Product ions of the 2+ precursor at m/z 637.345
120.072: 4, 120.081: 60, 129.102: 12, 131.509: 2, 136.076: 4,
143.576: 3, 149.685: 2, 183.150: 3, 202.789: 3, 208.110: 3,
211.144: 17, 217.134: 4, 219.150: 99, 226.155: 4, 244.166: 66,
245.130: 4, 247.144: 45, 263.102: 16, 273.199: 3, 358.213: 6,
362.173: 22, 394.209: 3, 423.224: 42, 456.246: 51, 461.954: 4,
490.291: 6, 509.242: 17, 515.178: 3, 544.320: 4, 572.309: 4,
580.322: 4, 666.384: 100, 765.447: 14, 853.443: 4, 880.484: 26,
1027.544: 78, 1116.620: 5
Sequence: FVFDVPIPDPK (weak, 50%); else FVFDVPLPDPK (weak, 50%)
The I/L forms fit the peaks equally well.
Precursor neutral mass: 1272.675 Da
Peak assignments, assuming the first:
244.166  y(2)
456.246  y(4)
666.384  y(6)
765.447  y(7)
880.484  y(8)
1027.544  y(9)
247.144  b(2)
394.209  b(3)
509.242  b(4)
129.102  y(1)-H2O
226.155  y(2)-H2O
219.150  a(2)
183.150  internal PI-CO
211.144  internal PI
263.102  internal FD
362.173  internal VFD
423.224  internal PIPD
120.081  imm F

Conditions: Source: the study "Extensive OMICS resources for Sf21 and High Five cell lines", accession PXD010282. Species listed for the study: Spodoptera frugiperda and Trichoplusia ni. Recorded for this sample: strain: High Five; material: cells; extract: tryptic peptides, high pH reversed-phase prefractionated; method: MaxQuant Andromeda peak list, HCD FTMS. The proteins were cleaved with trypsin. Charge deconvolution was applied to those fragments whose charge was readable.